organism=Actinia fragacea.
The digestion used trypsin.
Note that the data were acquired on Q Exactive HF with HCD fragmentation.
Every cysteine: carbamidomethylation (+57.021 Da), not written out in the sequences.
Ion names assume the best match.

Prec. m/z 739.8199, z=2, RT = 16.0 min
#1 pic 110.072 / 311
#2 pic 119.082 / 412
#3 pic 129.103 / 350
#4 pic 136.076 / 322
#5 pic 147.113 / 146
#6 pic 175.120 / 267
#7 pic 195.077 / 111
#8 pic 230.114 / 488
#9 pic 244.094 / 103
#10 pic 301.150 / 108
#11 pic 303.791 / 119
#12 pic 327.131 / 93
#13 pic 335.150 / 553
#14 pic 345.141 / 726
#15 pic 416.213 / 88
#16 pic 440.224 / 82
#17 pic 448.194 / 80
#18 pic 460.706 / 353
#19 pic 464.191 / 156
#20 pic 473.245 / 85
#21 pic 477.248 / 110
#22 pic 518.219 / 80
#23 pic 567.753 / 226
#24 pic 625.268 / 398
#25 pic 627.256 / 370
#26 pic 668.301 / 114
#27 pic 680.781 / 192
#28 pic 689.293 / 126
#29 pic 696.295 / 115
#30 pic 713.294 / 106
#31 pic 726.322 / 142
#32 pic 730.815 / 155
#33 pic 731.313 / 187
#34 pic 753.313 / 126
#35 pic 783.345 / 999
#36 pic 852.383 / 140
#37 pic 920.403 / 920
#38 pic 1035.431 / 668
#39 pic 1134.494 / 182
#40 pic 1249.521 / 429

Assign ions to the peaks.
175.120 [y1], 335.150 [y2], 464.191 [y3], 627.256 [y4], 726.322 [y5], 783.345 [y6], 920.403 [y7], 460.706 [y7^2+], 1035.431 [y8], 518.219 [y8^2+], 1134.494 [y9], 567.753 [y9^2+], 1249.521 [y10], 625.268 [y10^2+], 689.293 [y11^2+], 230.114 [b2], 345.141 [b3], 696.295 [b6], 753.313 [b7], 852.383 [b8], 680.781 [y11-NH3^2+], 327.131 [b3-H2O], 668.301 [a6], 730.815 [precursor-H2O^2+], 731.313 [precursor-NH3^2+], 244.094 [int. QD], 110.072 [immonium H], 136.076 [immonium Y]

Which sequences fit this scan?
TQDVDHGVYECR
Assignment confidence: 0.99

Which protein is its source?
Hemicentin-1-like (LOC116303034, A0A6P8IMS7, Actinia tenebrosa), residues 57 to 68.

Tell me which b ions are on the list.
b2, b3, b6, b7 and b8.

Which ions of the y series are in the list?
y1, y2, y3, y4, y5, y6, y7, y8, y9, y10 and y11.